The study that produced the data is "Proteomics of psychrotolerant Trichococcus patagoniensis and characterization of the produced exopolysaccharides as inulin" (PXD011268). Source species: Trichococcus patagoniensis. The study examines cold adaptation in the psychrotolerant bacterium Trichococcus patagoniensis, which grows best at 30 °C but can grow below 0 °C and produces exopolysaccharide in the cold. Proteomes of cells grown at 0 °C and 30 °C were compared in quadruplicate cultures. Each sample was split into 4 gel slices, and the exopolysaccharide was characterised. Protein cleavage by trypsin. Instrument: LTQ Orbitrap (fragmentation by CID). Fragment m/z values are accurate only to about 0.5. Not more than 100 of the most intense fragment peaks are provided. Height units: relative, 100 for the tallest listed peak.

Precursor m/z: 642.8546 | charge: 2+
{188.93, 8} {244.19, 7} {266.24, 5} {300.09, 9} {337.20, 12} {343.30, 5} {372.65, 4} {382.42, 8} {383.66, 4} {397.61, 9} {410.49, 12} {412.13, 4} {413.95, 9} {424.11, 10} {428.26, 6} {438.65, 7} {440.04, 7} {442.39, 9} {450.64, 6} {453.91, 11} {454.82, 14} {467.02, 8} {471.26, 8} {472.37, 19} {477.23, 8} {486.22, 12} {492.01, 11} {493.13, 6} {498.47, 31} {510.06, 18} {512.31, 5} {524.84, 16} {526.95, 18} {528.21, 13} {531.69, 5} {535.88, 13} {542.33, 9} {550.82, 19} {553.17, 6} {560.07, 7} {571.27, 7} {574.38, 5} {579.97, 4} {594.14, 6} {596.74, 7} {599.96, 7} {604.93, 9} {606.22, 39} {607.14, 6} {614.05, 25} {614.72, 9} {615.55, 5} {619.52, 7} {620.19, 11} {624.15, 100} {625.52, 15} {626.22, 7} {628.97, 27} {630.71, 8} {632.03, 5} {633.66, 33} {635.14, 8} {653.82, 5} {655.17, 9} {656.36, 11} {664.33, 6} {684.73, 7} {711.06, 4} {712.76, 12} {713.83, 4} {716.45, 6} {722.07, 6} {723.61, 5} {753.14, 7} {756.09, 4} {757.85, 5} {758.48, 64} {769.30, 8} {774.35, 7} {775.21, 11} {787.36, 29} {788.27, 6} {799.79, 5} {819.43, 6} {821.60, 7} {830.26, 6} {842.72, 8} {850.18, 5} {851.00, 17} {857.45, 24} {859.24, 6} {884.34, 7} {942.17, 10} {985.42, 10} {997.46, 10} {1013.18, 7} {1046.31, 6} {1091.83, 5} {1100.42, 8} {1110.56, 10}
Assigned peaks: b3 = 300.09, b4 = 428.26, y4 = 498.47, y9²⁺ = 550.82, precursor-H2O²⁺ = 633.66, b6 = 656.36, y6 = 758.48, b7-H2O = 769.30, b7 = 787.36, b7 iso1 = 788.27, y7 = 857.45, b8 = 884.34, y8 = 985.42, b9 = 997.46, y9 = 1100.42, b10 = 1110.56
Top candidate: LADQVEMPILR
Estimated probability: 99%
Monoisotopic mass: 1283.6908 Da
Precursor error: +3.0 ppm
Intensity explained: 25%
Backbone bonds with an ion: 9 of 10
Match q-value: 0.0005
Protein's organism: Trichococcus patagoniensis
Precursor neutral mass: 1283.695 Da
Stretches of unproven order: L1-A2